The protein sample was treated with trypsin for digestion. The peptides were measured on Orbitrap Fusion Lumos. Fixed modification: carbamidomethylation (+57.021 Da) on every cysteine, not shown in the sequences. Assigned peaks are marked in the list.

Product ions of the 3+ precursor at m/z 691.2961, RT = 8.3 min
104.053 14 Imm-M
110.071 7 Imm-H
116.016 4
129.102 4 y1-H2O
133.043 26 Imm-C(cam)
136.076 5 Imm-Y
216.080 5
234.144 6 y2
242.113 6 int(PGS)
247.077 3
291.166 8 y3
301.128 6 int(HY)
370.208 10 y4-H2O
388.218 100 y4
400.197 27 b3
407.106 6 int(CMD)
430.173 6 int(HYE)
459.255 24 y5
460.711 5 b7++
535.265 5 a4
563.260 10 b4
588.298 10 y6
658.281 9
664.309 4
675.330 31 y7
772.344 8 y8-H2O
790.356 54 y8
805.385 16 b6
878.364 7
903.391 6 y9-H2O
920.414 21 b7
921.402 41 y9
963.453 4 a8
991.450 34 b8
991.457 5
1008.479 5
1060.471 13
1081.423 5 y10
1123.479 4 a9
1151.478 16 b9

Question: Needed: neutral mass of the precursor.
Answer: It comes to 2070.866 Da, via (m/z − 1.00728) × 3.

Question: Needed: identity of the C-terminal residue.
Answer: K = lysine.

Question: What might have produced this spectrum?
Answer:
- YVHYEIDACMDSEAPGSK (confidence 0.99)

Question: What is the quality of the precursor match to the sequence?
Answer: The calculated m/z comes out at 691.2960, for an error of +0.1 ppm.